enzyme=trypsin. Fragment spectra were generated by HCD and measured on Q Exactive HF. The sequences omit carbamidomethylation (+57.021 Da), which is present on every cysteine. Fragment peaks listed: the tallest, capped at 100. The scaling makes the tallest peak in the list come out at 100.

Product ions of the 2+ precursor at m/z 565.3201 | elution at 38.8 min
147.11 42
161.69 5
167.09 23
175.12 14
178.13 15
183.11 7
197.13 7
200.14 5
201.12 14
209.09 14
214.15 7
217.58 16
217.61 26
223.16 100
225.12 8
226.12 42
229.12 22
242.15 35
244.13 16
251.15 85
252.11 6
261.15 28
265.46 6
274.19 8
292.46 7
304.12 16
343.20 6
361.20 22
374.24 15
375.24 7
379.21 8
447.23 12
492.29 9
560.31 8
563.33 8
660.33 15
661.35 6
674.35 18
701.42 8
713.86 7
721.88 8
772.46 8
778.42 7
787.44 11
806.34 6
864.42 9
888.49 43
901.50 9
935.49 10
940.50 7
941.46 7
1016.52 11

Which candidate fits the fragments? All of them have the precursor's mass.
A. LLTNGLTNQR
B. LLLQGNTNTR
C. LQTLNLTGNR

C: LQTLNLTGNR.

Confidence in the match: 99%
Fragment annotation: [(175.12, "y1"), (214.15, "a2"), (225.12, "b2-NH3"), (242.15, "b2"), (343.20, "b3"), (447.23, "y4"), (560.31, "y5"), (674.35, "y6"), (787.44, "y7"), (888.49, "y8")]